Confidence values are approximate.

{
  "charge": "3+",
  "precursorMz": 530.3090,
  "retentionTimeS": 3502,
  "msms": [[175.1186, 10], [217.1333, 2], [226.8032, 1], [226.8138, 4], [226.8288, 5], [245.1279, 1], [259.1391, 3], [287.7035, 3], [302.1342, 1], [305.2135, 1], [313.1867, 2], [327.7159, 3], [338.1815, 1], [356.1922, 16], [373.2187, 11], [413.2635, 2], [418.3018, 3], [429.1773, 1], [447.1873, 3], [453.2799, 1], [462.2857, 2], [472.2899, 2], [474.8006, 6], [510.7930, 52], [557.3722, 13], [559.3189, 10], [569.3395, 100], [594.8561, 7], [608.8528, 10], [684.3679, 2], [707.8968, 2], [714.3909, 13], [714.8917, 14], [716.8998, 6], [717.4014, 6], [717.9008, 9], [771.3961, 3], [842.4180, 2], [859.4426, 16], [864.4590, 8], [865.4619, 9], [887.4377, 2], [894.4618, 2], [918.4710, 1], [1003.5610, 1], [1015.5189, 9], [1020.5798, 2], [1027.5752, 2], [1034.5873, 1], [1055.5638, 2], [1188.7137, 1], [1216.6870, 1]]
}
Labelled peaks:
ion	m/z
y1 +R	175.1186
y3 +PT	373.2187
y4 +V	472.2899
y5 +P	569.3395
y6 +D	684.3679
y7 +S	771.3961
y8 +F	918.4710
y9 +P	1015.5189
b1 +[+304.2071]-L	418.3018
b2++ +R	287.7035
b5++ +PFS	453.2799
b6 +D	1020.5798
b6++	510.7930
b7++ +P	559.3189
b8 +V	1216.6870
b8++	608.8528
b10++ +PT	707.8968
y2-NH3	259.1391
y3-NH3	356.1922
b2-NH3	557.3722
b3-NH3++	327.7159
b6-NH3	1003.5610
internal-PF-CO	217.1333
internal-PF	245.1279
internal-PFSD	447.1873
cleaved tag	305.2135
Peptide call: [+304.2071]-LRPFSDPVPTR [firm]
PTMs: a TMTpro tag on the N-terminus
Monoisotopic mass: 1587.9058 Da
Error: -0.4 ppm
Explained intensity: 68%
Bonds covered: 9 of 10
Protein: DNA-binding transcriptional regulator OxyR (B9G79_06215, A0A1Z3N6W4)
Measured neutral mass: 1587.905 Da

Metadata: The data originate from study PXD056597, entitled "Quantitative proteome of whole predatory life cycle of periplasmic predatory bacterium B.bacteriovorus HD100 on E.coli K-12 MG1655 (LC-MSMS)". Species sampled: Bdellovibrio bacteriovorus HD100. The sample: strain: HD100 and K-12 MG1655; material: cell pellet; genotype: wild type; medium: Ca/HEPES buffer. Digestion was done with trypsin. Spectra from Orbitrap Fusion Lumos.